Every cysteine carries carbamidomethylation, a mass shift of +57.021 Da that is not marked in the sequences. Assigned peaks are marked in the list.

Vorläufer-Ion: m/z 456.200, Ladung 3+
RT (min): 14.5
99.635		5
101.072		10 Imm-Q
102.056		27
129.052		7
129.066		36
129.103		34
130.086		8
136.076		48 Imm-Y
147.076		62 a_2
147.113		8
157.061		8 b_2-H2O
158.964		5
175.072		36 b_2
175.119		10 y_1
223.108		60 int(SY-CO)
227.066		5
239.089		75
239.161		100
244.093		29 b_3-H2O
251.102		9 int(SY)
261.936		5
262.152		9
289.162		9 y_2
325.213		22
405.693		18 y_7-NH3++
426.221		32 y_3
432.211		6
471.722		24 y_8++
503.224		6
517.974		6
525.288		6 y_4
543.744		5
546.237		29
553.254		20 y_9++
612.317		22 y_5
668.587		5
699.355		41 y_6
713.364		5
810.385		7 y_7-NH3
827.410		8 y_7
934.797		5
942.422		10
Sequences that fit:
  SSSYDQSSVHNR: 0.90
Molecular formula: C54H83N19O23
Theoretical neutral mass: 1365.5909 Da
Cleavages seen: 10 of 11
Precursor neutral mass: 1365.578 Da
Order not fixed by the main ion series: none

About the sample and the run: The sample was obtained from Homo sapiens. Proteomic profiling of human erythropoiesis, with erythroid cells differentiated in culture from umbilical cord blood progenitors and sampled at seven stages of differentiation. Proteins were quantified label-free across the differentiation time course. The sample: material: cord blood-derived erythroid cells; method: label-free, Q Exactive. MS2 fragmentation method: HCD.